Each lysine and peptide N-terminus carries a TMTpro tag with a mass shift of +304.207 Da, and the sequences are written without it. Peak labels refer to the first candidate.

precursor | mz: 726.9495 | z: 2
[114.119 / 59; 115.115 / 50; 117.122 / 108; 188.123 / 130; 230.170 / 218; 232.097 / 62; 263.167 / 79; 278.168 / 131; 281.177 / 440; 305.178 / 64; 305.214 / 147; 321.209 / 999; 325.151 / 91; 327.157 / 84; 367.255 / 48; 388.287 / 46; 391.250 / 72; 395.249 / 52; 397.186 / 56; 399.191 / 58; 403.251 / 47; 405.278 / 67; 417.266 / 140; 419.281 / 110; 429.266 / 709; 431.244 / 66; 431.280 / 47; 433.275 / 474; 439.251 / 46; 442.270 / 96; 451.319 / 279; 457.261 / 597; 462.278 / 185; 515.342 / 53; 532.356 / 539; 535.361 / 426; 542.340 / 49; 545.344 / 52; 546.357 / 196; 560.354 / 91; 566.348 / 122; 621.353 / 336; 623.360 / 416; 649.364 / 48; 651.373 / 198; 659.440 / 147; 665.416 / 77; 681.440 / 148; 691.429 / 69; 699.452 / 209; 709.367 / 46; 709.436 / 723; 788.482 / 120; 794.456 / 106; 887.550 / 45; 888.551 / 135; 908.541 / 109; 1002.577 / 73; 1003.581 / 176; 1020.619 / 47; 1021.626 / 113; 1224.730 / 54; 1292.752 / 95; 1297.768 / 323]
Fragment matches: {"305.214": "intact tag", "405.278": "a1", "433.275": "b1", "451.319": "y1", "546.357": "b2", "566.348": "y2", "659.440": "b3", "665.416": "y3", "788.482": "b4", "794.456": "y4", "887.550": "b5", "1002.577": "b6", "1020.619": "y6"}
Putative IDs:
  QLIEVDK (high)
PTMs: only the fixed ones; Monoisotopic mass: 1451.8845 Da; Mass error: -0.0 ppm; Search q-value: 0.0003; Stretches of unproven order: none

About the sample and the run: Sample origin: Mus musculus. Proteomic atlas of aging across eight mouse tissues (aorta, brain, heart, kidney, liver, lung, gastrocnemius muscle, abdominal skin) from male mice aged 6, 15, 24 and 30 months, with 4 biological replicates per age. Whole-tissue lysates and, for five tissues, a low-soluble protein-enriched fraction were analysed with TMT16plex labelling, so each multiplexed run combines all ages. The sample: strain: C57BL/6J; genotype: wild type; mixed in run: ages 6, 15, 24 and 30 months. Digestion of the proteins employed trypsin. The mass spectrometer was Orbitrap Fusion Lumos.